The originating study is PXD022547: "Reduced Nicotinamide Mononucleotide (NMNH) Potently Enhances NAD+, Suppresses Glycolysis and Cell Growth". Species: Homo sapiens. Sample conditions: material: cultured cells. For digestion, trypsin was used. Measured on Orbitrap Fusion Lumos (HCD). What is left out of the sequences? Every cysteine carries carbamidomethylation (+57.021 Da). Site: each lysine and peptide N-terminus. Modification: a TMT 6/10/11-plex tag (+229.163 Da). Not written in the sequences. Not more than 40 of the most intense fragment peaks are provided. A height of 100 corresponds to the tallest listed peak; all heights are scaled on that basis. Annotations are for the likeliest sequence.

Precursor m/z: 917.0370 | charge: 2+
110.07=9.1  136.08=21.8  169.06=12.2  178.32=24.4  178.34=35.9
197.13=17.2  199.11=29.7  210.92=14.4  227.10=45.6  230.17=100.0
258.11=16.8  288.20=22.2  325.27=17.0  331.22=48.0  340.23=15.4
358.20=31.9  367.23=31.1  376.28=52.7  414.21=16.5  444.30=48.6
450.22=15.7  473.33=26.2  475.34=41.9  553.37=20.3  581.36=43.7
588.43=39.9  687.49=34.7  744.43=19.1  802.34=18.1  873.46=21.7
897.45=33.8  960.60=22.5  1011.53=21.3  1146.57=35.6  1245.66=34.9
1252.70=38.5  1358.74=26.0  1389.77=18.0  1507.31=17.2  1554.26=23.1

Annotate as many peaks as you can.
{"110.07": "immonium H", "136.08": "immonium Y", "230.17": "intact tag", "331.22": "b1", "376.28": "y1", "444.30": "b2", "475.34": "y2", "553.37": "a3", "581.36": "b3", "588.43": "y3", "687.49": "y4", "744.43": "b4", "873.46": "b5", "960.60": "y6", "1146.57": "b7", "1245.66": "b8", "1252.70": "y8", "1358.74": "b9", "1389.77": "y9"}

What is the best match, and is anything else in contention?
TLHYECIVLVK, probability 99%

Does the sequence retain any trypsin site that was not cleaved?
Zero missed sites.

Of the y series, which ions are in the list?
y1, y2, y3, y4, y6, y8 and y9.

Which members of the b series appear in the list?
b1, b2, b3, b4, b5, b7, b8 and b9.